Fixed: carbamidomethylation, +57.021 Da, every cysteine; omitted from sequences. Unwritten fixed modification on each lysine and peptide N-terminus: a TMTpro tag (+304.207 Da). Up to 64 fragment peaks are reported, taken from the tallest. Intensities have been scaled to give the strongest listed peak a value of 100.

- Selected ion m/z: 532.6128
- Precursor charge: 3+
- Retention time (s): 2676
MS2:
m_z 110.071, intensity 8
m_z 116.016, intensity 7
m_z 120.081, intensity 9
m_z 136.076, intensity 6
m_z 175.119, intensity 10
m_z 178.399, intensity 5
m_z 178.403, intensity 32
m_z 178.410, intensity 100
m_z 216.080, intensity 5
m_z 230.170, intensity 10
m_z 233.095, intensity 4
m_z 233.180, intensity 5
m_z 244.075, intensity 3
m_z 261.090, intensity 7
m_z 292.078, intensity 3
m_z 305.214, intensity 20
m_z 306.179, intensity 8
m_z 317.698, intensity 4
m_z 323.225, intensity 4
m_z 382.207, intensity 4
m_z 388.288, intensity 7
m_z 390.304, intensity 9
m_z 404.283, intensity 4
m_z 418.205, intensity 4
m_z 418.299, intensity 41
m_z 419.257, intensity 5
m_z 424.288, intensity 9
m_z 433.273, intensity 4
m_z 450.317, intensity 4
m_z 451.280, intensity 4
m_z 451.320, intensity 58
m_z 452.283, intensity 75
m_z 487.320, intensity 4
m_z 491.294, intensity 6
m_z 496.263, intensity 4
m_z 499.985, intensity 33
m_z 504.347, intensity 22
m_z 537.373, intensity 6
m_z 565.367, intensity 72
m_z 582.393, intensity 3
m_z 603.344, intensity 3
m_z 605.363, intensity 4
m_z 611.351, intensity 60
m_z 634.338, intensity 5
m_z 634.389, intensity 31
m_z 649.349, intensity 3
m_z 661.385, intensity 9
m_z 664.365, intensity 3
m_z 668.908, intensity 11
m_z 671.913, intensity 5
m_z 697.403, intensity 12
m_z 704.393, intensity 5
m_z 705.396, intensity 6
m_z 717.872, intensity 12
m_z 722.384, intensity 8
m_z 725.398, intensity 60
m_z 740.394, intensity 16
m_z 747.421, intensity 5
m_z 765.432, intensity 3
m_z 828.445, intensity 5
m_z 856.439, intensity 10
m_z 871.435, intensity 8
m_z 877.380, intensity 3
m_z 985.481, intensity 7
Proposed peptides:
  FICMECK (99%)
Mods: only the fixed ones | Theoretical neutral mass: 1594.8167 Da | Precursor error: -0.1 ppm | Backbone bonds with an ion: 6 of 6 | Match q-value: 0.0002 | Organism: Homo sapiens
Peak annotations: immonium F at 120.081, int ME-CO at 233.095, int ME at 261.090, int CM at 292.078, whole tag at 305.214, y2++ at 306.179, a1 at 424.288, y1 at 451.320, b1 at 452.283, a2 at 537.373, b2 at 565.367, y2 at 611.351, a3 at 697.403, y3-H2O at 722.384, b3 at 725.398, y3 at 740.394, a4 at 828.445, b4 at 856.439, y4 at 871.435, b5 at 985.481

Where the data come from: Taxon: Homo sapiens. Enzyme used for proteolysis: trypsin. Fragment spectra were generated by HCD and measured on Orbitrap Fusion Lumos.